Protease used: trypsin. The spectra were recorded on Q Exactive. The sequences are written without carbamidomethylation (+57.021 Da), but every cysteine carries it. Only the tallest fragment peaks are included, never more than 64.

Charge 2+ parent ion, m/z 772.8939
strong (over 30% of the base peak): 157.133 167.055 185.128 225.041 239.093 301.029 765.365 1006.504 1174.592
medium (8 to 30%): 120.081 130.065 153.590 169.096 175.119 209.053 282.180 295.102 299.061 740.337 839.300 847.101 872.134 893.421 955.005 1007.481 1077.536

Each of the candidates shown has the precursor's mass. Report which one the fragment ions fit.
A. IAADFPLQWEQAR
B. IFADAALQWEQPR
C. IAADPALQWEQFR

C - IAADPALQWEQFR. b and y ions matched to peaks: 3 for A, 1 for B and 7 for C.

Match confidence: high
Peak identities: 120.081: imm. F; 157.133: a2; 169.096: int(PA); 175.119: y1; 185.128: b2; 282.180: int(PAL); 765.365: y5; 893.421: y6; 1006.504: y7; 1077.536: y8; 1174.592: y9